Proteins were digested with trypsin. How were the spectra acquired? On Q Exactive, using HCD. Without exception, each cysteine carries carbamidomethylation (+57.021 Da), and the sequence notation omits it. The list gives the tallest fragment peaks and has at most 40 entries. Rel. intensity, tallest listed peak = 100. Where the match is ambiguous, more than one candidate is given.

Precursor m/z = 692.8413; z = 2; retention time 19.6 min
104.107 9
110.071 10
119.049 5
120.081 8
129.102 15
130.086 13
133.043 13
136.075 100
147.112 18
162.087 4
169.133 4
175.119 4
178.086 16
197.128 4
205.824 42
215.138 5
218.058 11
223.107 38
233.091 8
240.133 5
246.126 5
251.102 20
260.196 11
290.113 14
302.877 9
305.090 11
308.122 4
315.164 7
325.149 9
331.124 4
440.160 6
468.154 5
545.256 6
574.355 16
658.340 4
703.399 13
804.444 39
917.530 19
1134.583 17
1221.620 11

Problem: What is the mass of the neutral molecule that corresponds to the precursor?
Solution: The expression (m/z − 1.00728) × 2 evaluates to 1383.668 Da.

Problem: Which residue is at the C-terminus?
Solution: K, lysine.

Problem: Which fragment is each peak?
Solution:
mz,ion
147.11,y1
260.20,y2
574.36,y5
703.40,y6
804.44,y7
917.53,y8
1134.58,y10
1221.62,y11
251.10,b2
308.12,b3
468.15,b4
129.10,y1-H2O
130.09,y1-NH3
233.09,b2-H2O
290.11,b3-H2O
223.11,a2
440.16,a4
197.13,internal LT-H2O
215.14,internal LT
218.06,internal GC
305.09,internal SGC
315.16,internal SNL
331.12,internal ESN
133.04,immonium C(cam)
136.08,immonium Y

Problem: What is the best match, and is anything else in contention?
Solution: YSGCLTESNLIK
Confidence: 0.99

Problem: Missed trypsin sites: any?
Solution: No missed cleavages.

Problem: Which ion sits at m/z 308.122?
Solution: m/z 308.122 is labelled b3, which refers to the first 3 residues (YSG), charge 1+.

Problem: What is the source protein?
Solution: Protein-glutamine gamma-glutamyltransferase 2 (Tgm2, P21981), residues 550 to 561.